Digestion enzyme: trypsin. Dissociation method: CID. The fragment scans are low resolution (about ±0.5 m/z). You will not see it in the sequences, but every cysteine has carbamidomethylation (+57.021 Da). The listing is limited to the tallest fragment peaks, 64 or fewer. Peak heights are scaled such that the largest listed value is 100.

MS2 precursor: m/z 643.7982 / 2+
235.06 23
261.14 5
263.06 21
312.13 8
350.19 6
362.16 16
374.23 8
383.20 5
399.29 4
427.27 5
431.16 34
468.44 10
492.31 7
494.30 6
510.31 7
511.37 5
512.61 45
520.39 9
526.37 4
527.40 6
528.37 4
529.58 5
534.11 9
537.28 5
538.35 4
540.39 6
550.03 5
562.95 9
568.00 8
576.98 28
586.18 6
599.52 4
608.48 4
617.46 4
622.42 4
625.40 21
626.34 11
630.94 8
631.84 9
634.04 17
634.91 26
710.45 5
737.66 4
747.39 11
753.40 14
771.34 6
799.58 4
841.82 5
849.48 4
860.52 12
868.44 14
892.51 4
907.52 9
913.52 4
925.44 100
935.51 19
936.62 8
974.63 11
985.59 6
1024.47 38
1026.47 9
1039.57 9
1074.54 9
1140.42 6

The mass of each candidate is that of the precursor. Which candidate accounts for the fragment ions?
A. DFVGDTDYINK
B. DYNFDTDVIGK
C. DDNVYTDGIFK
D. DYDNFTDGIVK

Answer A: DFVGDTDYINK.

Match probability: 99%
Fragment ions:
* 925.44 = y8
* 512.61 = y9++
* 1024.47 = y9
* 634.91 = precursor-H2O++
* 235.06 = a2
* 263.06 = b2
* 362.16 = b3
* 753.40 = y6
* 868.44 = y7
* 1026.47 = b9
* 534.11 = b5
* 374.23 = y3
* 1140.42 = b10
* 261.14 = y2
* 537.28 = y4